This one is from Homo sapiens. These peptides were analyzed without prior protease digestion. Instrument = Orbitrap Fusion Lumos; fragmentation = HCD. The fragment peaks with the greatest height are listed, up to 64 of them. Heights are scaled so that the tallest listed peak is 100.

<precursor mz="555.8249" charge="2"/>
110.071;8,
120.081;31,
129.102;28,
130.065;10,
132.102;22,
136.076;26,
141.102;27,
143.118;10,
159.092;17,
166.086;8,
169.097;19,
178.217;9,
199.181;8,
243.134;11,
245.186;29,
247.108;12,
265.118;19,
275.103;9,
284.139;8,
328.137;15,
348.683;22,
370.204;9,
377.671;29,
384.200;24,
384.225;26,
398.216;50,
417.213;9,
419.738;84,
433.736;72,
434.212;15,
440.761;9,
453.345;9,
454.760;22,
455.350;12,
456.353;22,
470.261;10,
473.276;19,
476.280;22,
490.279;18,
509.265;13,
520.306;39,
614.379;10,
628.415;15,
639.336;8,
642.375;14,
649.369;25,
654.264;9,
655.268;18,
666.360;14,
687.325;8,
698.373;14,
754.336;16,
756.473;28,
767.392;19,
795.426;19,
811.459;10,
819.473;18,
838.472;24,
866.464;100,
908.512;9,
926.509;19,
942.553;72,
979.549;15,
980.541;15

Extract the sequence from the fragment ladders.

Precursor m/z = 555.8249, charge = 2+, neutral mass = 1109.635 Da.

y series | from C-terminus | start H2O + H+ (19.018):
y1 132.102: +113.084 = L/I
y2 245.186: +113.084 = L/I
y? 628.415: +383.229 = residues left unassigned
y? 756.473: +128.058 = Q
y? 942.553: +186.080 = W
Interval from the last y ion to the full peptide (MH+): 168.09 = perhaps A + P (order unknown)

b series | from N-terminus | start H+ (1.007):
b2 169.097: +168.090 = perhaps A + P (order unknown)
b? 639.336: +470.239 = residues left unassigned
b? 767.392: +128.056 = Q
b? 866.464: +99.072 = V
b? 979.549: +113.085 = L/I
Remaining mass between the last b ion and MH+ - H2O: 113.08 = L/I

Given the precursor mass, the b ion at 639.336 and the y ion at 628.415 break bonds that are 156.10 apart: R

The steps fix <gap 168.090>WQRQVLL, where a mass stands for residues that they leave open. Leu and Ile weigh the same, so both are written L.

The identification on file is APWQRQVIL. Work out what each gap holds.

Gap 168.090 -> AP (168.090)
Its calculated mass is 1109.635 Da, and the precursor gives 1109.635.

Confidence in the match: almost certain
Ion assignments: 132.102 y1, 141.102 a2, 159.092 imm(W), 169.097 b2, 245.186 y2, 384.200 b6++, 433.736 b7++, 490.279 b8++, 520.306 y8++, 628.415 y5, 639.336 b5, 756.473 y6, 767.392 b6, 795.426 int PWQRQV, 838.472 a7, 866.464 b7, 942.553 y7, 979.549 b8